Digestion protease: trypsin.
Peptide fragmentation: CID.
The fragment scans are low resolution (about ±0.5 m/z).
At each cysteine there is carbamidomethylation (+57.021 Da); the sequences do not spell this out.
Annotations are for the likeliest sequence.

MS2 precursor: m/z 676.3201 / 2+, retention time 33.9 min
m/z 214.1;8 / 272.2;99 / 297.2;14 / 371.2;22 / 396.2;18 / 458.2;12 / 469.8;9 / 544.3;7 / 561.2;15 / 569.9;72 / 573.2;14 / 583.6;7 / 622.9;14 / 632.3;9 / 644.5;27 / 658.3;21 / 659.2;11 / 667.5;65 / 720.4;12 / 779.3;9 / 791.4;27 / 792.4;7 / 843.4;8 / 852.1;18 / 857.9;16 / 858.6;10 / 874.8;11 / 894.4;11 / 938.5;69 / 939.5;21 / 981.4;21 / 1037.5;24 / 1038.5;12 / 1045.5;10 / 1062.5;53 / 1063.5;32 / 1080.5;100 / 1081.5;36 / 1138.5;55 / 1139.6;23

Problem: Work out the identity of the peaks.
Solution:
272.2: y2
371.2: y3
458.2: y4
573.2: y5
720.4: y6
791.4: y7
938.5: y8
469.8: y8^2
1037.5: y9
1138.5: y10
569.9: y10^2
214.1: b2
561.2: b5
632.3: b6
779.3: b7
894.4: b8
981.4: b9
1080.5: b10
297.2: b3-H2O
396.2: b4-H2O
544.3: b5-NH3
1062.5: b10-H2O
667.5: precursor-H2O^2
792.4: y7 iso1
939.5: y8 iso1
1038.5: y9 iso1
1063.5: b10-H2O iso1
1081.5: b10 iso1
1139.6: y10 iso1

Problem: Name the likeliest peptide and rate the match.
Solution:
  NVTVM[+15.9949]AM[+15.9949]DSVPR 99%

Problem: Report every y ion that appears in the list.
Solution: y2, y3, y4, y5, y6, y7, y8, y9 and y10.

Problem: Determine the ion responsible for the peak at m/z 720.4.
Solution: It is y6 at m/z 720.4: the last 6 residues (MDSVPR), charge 1+.

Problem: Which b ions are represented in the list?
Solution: b2, b5, b6, b7, b8, b9 and b10.

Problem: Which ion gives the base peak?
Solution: The identity of the m/z 1080.5 peak is b10: the first 10 residues (NVTVMAMDSV), charge 1+.